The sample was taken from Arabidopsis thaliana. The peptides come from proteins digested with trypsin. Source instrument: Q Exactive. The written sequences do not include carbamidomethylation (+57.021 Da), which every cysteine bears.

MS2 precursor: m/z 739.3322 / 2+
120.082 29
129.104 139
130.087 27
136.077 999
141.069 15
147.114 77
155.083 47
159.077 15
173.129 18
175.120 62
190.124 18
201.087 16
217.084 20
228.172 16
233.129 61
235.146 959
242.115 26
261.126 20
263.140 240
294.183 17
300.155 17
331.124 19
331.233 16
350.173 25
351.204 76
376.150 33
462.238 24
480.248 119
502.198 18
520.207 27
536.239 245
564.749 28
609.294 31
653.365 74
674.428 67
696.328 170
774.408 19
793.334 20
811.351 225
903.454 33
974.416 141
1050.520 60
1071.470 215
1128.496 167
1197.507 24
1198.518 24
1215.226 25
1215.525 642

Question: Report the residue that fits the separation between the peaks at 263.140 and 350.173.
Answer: Gap of 87.033 observed, consistent with residue mass 87.032 for serine (S).

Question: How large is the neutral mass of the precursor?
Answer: Computed: 1476.650 Da. Method: (m/z − 1.00728) × 2.

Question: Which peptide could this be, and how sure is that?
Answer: YVSGPYDSEEGFK
Estimated probability: 99%

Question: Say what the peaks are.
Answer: 120.082 Imm-F | 129.104 y1-H2O | 130.087 y1-NH3 | 136.077 Imm-Y | 147.114 y1 | 155.083 GP internal | 217.084 SE internal | 233.129 PY-CO internal | 235.146 a2 | 242.115 SGP internal | 261.126 PY internal | 263.140 b2 | 294.183 y2 | 350.173 b3 | 351.204 y3 | 376.150 PYD internal | 462.238 y4-H2O | 480.248 y4 | 536.239 y9 2+ | 564.749 y10 2+ | 609.294 y5 | 696.328 y6 | 793.334 y7-H2O | 811.351 y7 | 974.416 y8 | 1071.470 y9 | 1128.496 y10 | 1197.507 y11-H2O | 1198.518 y11-H2O isotope | 1215.525 y11

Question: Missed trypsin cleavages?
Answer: None.

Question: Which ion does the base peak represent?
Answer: m/z 136.077, ion Imm-Y, the immonium ion of tyrosine.